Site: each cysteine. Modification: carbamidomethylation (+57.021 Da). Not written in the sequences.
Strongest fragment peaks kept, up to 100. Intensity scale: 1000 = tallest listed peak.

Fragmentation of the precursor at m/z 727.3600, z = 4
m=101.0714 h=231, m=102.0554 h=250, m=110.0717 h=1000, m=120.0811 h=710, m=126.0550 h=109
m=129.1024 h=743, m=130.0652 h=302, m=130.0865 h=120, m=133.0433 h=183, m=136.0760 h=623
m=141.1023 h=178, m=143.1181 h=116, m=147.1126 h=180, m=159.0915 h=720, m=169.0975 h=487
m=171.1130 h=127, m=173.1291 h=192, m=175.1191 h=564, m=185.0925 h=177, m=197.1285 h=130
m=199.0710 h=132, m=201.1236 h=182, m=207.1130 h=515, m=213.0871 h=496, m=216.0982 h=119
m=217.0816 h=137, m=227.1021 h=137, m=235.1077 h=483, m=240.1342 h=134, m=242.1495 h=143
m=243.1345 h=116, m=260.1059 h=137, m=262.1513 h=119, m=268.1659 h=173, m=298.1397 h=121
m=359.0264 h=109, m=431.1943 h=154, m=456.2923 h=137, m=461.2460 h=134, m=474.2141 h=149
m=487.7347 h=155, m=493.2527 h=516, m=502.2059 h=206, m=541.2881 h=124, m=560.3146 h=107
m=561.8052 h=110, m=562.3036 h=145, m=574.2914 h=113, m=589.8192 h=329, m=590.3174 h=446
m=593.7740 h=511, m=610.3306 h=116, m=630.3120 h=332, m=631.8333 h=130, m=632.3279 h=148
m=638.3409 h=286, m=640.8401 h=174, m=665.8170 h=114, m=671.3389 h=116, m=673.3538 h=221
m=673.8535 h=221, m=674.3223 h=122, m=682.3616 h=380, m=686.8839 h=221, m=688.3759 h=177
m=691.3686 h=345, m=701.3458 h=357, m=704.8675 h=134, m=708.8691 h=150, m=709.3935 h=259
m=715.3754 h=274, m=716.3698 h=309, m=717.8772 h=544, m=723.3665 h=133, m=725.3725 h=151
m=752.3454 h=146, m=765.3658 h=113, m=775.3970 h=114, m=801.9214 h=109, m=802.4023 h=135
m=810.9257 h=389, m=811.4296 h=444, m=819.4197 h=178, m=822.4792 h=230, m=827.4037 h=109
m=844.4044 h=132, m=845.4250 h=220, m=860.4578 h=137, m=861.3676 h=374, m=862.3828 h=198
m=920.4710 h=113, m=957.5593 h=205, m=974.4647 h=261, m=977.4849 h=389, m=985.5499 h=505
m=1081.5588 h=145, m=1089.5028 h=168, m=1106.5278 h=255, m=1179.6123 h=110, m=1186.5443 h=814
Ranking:
1) RPVEQVLYHGTTAPAVPDICAHGFNR with an M+1 precursor (90%)
PTMs: only the fixed ones | Formula: C128H197N39O37S | Theoretical neutral mass: 2904.4453 Da | Matched intensity: 57% | Cleavages seen: 18 of 25 | Protein: Protein mono-ADP-ribosyltransferase PARP10 (PARP10, Q53GL7) | Position in protein: 879-904 | Organism: Homo sapiens | Stretches of unproven order: R1-Q5, A13-P14, G23-N25
Peak annotations: 101.0714 immonium Q; 102.0554 immonium E; 110.0717 immonium H; 120.0811 immonium F; 133.0433 immonium C(cam); 136.0760 immonium Y; 141.1023 internal AP-CO; 143.1181 internal AV-CO; 169.0975 internal AP; 171.1130 internal AV; 175.1191 y1; 185.0925 internal PD-CO; 197.1285 internal PV; 213.0871 internal PD; 240.1342 internal APA; 268.1659 internal PAV; 431.1943 y7++; 461.2460 b12+++; 487.7347 y8++; 493.2527 y4; 561.8052 b9++; 562.3036 b9++ isotope; 590.3174 b10++; 593.7740 y10++; 610.3306 b5; 630.3120 y5; 631.8333 b11-H2O++; 632.3279 b11-NH3++; 640.8401 b11++; 682.3616 b19+++; 691.3686 b12++; 701.3458 y6; 709.3935 b6; 717.8772 b13-H2O++; 775.3970 b14++; 801.9214 b15-H2O++; 802.4023 b15-NH3++; 810.9257 b15++; 811.4296 b15++ isotope; 822.4792 b7; 860.4578 b16++; 861.3676 y7; 974.4647 y8; 985.5499 b8; 1089.5028 y9; 1179.6123 b10; 1186.5443 y10

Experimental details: The sample comes from Homo sapiens. Sample details: material: peripheral blood mononuclear cells; treatment: inflammatory stimulation; extract: cytoplasmic protein fraction; method: Q Exactive, shotgun LC-MS/MS. Digested with trypsin. Spectra were acquired by HCD fragmentation.